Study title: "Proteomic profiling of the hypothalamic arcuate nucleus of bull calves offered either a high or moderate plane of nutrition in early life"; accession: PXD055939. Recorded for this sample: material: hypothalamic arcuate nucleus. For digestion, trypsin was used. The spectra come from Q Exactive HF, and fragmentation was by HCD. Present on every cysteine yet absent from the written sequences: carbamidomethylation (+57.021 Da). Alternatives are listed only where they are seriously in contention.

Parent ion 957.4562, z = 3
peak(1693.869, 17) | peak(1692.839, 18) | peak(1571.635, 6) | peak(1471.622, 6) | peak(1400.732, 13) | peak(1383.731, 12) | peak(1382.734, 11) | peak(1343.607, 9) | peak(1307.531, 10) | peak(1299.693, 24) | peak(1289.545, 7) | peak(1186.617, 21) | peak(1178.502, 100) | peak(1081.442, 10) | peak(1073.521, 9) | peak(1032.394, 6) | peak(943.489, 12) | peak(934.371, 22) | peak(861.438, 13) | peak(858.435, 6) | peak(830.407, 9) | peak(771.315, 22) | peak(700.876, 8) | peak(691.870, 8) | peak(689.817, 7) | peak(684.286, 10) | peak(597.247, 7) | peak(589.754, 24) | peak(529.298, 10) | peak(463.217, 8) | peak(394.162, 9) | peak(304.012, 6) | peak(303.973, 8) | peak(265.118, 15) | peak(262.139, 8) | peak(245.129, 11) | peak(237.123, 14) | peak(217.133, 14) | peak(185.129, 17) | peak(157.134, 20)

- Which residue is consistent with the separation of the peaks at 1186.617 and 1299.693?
  The two peaks differ by 113.076; this matches leucine or isoleucine (L/I), residue mass 113.084.

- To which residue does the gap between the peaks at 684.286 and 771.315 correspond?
  Gap: 87.029 | Match: serine (S) | Residue mass: 87.032

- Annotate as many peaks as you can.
  - 157.134: a2
- 185.129: b2
- 217.133: int(PF-CO)
- 237.123: int(TY-CO)
- 245.129: int(PF)
- 262.139: y2
- 265.118: int(TY)
- 394.162: int(TYE)
- 463.217: b4
- 589.754: y10++
- 597.247: y5
- 684.286: y6
- 691.870: b12-H2O++
- 700.876: b12++
- 771.315: y7
- 861.438: b7
- 934.371: y8
- 1073.521: b9
- 1081.442: y9
- 1178.502: y10
- 1186.617: b10
- 1289.545: y11-H2O
- 1299.693: b11
- 1307.531: y11
- 1343.607: y22++
- 1382.734: b12-H2O
- 1383.731: b12-NH3
- 1400.732: b12
- 1571.635: y13
- 1692.839: b14

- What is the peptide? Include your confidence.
  AIYDIERPDLITYEPFYSSGYDDK
ID confidence: firm

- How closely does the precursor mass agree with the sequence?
  The deviation from the calculated m/z of 957.4518 is +4.6 ppm.